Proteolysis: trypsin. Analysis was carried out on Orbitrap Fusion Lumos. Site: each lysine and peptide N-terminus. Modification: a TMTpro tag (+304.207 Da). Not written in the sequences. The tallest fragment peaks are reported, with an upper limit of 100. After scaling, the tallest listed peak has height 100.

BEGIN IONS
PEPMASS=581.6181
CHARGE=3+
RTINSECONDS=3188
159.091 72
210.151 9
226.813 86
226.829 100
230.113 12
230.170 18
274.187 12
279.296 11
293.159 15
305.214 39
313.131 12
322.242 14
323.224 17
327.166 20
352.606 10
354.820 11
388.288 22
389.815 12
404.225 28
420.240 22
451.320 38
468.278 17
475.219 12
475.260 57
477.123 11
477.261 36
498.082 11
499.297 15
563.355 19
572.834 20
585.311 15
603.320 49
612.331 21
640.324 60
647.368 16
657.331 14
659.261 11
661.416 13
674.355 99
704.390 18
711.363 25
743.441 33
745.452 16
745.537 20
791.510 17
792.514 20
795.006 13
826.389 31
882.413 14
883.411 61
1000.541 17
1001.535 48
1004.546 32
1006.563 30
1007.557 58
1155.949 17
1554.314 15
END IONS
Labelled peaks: 674.355 -> y7+, 159.091 -> imm W, 883.411 -> b6+, 640.324 -> b3+, 475.260 -> y5+, 603.320 -> y6+, 305.214 -> whole tag, 477.261 -> b2+, 826.389 -> b5+, 404.225 -> y4+, 711.363 -> b4+, 420.240 -> b1+, 612.331 -> a3+, 293.159 -> y6-H2O++, 585.311 -> y6-H2O+, 657.331 -> y7-NH3+, 230.113 -> int. AGT
Putative peptide: DGYADGWAQAGTAR
How sure: high
Explained intensity: 42%
Backbone bonds with an ion: 10 of 13